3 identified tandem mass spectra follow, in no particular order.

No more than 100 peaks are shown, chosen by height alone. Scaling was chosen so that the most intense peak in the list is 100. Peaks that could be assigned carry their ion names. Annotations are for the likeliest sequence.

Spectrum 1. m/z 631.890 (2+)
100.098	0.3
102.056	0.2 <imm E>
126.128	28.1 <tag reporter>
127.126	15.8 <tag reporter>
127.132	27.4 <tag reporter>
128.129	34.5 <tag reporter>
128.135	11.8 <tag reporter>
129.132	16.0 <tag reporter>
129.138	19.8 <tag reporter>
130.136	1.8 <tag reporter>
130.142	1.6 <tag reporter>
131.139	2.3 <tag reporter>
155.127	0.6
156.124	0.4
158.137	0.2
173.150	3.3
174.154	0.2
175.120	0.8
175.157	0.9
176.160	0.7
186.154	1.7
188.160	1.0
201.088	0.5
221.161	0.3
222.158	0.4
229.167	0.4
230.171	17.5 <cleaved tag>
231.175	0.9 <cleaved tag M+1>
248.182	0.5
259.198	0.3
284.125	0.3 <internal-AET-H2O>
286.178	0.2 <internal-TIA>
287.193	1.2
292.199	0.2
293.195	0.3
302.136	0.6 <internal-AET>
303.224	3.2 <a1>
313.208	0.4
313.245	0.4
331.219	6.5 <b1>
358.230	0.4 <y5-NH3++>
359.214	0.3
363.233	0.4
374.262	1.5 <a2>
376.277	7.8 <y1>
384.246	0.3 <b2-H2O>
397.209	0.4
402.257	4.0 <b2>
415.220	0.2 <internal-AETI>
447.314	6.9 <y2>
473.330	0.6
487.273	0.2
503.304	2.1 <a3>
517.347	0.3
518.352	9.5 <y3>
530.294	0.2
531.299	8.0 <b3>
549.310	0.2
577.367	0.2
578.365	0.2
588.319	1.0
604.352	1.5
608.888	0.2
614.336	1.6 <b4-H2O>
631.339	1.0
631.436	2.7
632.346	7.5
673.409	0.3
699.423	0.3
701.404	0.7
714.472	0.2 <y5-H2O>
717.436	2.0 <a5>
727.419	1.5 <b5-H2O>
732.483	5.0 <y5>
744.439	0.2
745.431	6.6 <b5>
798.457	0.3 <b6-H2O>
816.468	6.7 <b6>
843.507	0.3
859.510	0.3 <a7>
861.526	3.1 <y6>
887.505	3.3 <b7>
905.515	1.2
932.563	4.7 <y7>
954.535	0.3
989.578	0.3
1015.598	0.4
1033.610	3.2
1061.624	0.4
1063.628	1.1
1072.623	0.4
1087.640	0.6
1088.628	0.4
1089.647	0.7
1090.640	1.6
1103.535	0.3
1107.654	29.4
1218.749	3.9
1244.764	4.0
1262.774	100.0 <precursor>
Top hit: [TMT6plex]-TAETIAAK[TMT6plex]
P(correct): 99%

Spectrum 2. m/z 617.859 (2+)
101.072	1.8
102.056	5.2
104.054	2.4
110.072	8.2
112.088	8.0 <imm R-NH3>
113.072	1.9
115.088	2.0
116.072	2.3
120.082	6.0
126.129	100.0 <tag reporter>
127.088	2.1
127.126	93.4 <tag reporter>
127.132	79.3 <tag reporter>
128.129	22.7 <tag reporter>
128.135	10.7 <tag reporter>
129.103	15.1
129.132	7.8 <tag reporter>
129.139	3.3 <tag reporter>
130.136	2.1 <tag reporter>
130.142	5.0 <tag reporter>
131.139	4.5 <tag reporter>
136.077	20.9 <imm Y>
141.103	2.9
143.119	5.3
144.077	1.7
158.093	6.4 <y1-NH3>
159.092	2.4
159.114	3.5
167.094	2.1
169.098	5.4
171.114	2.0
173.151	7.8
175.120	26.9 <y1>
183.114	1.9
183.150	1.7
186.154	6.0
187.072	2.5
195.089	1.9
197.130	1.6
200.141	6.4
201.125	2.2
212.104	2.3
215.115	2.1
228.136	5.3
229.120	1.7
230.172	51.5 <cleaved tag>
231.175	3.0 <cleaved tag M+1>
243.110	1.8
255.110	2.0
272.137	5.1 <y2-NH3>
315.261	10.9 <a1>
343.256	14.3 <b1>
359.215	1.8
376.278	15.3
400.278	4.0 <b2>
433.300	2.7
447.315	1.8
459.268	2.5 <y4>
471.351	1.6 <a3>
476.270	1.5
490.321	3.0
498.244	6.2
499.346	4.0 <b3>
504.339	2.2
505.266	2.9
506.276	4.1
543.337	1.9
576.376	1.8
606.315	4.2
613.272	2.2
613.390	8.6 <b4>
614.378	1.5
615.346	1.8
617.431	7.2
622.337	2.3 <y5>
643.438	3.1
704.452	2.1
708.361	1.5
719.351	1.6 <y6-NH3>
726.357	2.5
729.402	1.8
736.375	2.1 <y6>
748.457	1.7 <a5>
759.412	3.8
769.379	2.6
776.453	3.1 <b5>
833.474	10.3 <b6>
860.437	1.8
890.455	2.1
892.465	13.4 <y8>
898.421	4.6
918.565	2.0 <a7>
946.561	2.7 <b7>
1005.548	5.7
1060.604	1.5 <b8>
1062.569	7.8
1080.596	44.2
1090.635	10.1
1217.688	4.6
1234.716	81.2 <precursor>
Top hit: [TMT6plex]-IGVNYGLNR
P(correct): 99%

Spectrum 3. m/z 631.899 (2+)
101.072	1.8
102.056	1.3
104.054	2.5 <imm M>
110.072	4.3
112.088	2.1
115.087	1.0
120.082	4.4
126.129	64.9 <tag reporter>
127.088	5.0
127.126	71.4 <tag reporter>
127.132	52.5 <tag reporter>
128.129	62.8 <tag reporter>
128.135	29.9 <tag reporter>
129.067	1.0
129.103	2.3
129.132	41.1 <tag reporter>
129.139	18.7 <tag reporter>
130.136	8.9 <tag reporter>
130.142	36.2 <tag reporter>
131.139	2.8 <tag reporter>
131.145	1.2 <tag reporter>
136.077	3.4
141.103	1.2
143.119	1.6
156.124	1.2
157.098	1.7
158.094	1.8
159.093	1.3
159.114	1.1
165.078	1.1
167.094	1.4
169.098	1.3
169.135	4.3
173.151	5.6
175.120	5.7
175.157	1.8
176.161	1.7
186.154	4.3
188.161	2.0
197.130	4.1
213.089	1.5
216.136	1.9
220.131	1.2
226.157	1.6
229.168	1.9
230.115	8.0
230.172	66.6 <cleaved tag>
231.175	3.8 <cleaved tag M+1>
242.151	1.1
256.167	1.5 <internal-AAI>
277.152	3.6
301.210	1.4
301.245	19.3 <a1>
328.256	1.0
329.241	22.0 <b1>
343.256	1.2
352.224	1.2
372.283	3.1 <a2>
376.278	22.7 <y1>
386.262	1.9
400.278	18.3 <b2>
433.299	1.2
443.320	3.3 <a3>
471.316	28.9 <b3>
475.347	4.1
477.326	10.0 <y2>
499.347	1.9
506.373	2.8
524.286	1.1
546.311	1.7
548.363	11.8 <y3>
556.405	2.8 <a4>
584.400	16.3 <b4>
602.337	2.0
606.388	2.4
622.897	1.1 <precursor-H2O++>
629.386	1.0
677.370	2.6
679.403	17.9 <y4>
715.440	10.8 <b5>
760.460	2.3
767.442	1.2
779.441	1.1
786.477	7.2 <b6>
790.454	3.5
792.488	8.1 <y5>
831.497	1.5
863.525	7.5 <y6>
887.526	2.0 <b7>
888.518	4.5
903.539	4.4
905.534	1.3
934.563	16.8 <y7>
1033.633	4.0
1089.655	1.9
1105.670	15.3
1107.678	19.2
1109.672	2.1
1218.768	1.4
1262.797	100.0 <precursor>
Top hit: [TMT6plex]-VAAIMATK[TMT6plex]
P(correct): 99%

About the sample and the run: The sample was taken from Cupriavidus necator H16. Digestion enzyme: trypsin. MS/MS acquired on Q Exactive. The software merged each recognised isotope cluster into one peak at charge 1.